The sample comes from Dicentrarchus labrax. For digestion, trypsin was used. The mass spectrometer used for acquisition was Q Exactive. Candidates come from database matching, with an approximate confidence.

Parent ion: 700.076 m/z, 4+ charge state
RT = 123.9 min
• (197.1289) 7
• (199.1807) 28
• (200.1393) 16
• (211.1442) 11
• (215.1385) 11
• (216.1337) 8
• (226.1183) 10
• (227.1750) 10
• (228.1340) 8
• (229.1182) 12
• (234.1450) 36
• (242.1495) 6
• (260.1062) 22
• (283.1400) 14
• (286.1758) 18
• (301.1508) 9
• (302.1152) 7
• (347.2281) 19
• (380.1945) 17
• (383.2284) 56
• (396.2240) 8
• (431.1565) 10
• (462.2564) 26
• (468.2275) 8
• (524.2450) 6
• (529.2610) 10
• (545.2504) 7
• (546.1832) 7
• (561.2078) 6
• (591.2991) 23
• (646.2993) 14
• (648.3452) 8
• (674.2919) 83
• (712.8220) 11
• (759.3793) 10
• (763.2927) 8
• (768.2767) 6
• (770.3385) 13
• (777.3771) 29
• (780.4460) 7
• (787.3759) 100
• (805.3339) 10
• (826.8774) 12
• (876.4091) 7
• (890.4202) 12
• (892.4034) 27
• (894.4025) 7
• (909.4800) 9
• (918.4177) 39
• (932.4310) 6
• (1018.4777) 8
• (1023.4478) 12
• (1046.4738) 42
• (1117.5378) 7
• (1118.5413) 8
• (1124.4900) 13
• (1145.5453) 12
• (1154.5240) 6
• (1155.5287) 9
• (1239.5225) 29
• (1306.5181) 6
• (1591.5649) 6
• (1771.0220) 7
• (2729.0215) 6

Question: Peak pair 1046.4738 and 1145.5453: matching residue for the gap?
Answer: Gap: 99.0715 | Match: valine (V) | Residue mass: 99.0684

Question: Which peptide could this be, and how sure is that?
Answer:
#1 IC[Carbamidomethyl]RDEIMQVLDGKDTMDWEDLSK, very strong

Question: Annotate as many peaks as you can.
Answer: internal QV-CO at 200.1393; y2-H2O at 216.1337; internal QV at 228.1340; internal LD at 229.1182; y2 at 234.1450; internal MQ at 260.1062; internal DGK at 301.1508; internal DW at 302.1152; y3 at 347.2281; internal DWE at 431.1565; y4 at 462.2564; b4 at 545.2504; internal DWED at 546.1832; internal C[Carbamidomethyl]RDE at 561.2078; y5 at 591.2991; a5 at 646.2993; b5 at 674.2919; y12²⁺ at 712.8220; a6 at 759.3793; y13²⁺ at 770.3385; y6 at 777.3771; b6 at 787.3759; y14²⁺ at 826.8774; y15²⁺ at 876.4091; a7 at 890.4202; y7 at 892.4034; b7 at 918.4177; a8 at 1018.4777; y8 at 1023.4478; b8 at 1046.4738; y9 at 1124.4900; b9 at 1145.5453; y10 at 1239.5225

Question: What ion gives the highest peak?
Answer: The peak at m/z 787.3759 is the ion b6, which here means the first 6 residues (ICRDEI), charge 1+.

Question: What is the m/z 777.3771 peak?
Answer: The signal at m/z 777.3771 is annotated y6: the last 6 residues (WEDLSK), charge 1+.

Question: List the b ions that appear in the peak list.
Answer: b4, b5, b6, b7, b8 and b9.

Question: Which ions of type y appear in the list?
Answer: y2, y3, y4, y5, y6, y7, y8, y9, y10, y12, y13, y14 and y15.